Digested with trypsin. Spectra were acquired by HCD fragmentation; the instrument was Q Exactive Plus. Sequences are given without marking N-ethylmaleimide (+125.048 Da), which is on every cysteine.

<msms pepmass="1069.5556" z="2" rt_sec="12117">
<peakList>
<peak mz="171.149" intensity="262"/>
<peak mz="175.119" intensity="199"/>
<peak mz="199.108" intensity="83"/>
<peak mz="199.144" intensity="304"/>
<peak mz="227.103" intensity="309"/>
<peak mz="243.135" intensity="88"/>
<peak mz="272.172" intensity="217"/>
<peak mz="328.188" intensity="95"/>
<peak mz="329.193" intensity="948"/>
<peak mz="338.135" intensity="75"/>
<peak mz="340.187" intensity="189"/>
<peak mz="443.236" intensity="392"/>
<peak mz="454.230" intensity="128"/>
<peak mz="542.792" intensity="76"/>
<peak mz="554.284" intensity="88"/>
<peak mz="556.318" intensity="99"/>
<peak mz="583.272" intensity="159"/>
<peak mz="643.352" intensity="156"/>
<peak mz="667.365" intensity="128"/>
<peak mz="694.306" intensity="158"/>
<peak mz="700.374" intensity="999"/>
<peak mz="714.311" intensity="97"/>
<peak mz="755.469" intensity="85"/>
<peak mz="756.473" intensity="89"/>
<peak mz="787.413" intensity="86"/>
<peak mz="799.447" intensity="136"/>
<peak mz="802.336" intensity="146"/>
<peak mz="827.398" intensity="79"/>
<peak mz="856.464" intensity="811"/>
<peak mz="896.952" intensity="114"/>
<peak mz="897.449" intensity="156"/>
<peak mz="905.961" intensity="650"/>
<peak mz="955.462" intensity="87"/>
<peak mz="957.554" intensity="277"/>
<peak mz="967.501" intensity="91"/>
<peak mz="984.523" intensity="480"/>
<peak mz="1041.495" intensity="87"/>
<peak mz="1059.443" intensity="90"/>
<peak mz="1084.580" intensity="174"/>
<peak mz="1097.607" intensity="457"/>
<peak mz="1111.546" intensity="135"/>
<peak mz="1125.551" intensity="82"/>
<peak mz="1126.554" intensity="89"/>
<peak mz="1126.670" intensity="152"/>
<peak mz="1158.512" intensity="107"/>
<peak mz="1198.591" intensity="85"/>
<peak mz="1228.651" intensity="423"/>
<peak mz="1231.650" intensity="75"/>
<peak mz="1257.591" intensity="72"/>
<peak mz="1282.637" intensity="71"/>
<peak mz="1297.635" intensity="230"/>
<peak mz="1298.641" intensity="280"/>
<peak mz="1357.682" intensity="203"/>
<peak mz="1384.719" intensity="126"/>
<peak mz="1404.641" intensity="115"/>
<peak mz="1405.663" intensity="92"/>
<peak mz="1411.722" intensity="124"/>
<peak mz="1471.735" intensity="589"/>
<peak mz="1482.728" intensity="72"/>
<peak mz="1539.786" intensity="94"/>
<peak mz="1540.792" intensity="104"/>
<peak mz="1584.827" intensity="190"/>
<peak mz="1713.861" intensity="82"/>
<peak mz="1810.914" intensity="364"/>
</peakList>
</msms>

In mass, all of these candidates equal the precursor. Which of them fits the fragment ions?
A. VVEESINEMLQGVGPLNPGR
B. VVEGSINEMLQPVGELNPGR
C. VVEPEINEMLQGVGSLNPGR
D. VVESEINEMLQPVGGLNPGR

Option C. Compare the matched b and y ions: 8 for A, 9 for B, 23 for C and 8 for D.

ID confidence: 0.90
Identified fragments: 171.149 (a2) | 175.119 (y1) | 199.108 (int(EP-CO)) | 199.144 (b2) | 227.103 (int(EP)) | 243.135 (int(EI)) | 328.188 (b3) | 329.193 (y3) | 340.187 (int(PEI)) | 443.236 (y4) | 454.230 (int(PEIN)) | 554.284 (b5) | 556.318 (y5) | 583.272 (int(PEINE)) | 643.352 (y6) | 667.365 (b6) | 700.374 (y7) | 714.311 (int(PEINEM)) | 799.447 (y8) | 856.464 (y9) | 896.952 (y17-H2O²⁺) | 897.449 (y17-NH3²⁺) | 905.961 (y17²⁺) | 967.501 (y10-NH3) | 984.523 (y10) | 1041.495 (b9) | 1097.607 (y11) | 1228.651 (y12) | 1282.637 (b11) | 1357.682 (y13) | 1471.735 (y14) | 1584.827 (y15) | 1713.861 (y16) | 1810.914 (y17)